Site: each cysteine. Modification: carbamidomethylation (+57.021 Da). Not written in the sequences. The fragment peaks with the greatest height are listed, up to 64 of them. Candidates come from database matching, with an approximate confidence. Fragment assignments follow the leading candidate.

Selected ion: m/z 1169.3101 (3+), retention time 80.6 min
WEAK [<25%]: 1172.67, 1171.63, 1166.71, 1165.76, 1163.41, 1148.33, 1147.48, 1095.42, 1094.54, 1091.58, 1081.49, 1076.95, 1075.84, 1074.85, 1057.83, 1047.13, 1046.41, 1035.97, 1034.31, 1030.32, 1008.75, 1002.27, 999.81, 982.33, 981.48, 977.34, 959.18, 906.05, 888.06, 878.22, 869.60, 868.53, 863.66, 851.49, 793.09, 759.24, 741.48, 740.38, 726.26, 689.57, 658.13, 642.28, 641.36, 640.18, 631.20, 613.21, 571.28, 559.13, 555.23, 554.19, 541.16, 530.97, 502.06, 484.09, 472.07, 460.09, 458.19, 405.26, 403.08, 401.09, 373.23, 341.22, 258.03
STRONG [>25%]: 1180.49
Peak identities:
* 258.03 = a3
* 341.22 = y3
* 401.09 = b4
* 484.09 = b5-H2O
* 502.06 = b5
* 541.16 = b6-H2O
* 554.19 = y5
* 555.23 = y5 13C
* 559.13 = b6
* 641.36 = y6
* 642.28 = y6 13C
* 658.13 = b7
* 740.38 = y7
* 741.48 = y7 13C
* 759.24 = b8
* 868.53 = y8
* 869.60 = y8 13C
* 977.34 = b10
* 981.48 = y9
* 982.33 = y9 13C
* 1034.31 = b11
* 1094.54 = y10
* 1095.42 = y10 13C
* 1147.48 = b12
* 1165.76 = y11
* 1166.71 = y11 13C
* 1180.49 = y22^2+
Possible peptides:
* VGEDTGVTFAGIPLGHEFTSLVLALLQVSGRPPK: 99%
PTMs: none
Chemical formula: C160H257N41O47
Monoisotopic mass: 3504.8981 Da
Explained intensity: 67%
Cleavages seen: 16 of 33
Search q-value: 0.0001
Species: Bacillus subtilis
Order taken from the database: V1-D4, F9-A10, P13-L23, G30-R31, P32-K34

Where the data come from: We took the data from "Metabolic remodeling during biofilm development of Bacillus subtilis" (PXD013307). Source organism: Bacillus subtilis subsp. subtilis NCIB 3610 = ATCC 6051 = DSM 10. Cell pellets lysed in 6 M guanidine HCl with heating, methanol precipitation, reduction/alkylation (TCEP/CAA) in urea, overnight trypsin digestion, Strata-X desalting; peptides analysed by nanoLC-MS/MS on Orbitrap instruments. Sample conditions: strain: NCIB 3610; material: pellicle biofilm cells; time: 28 h. The digestion used trypsin. MS/MS fragmentation: HCD. Low-resolution MS/MS; allow 0.5 m/z on fragment masses.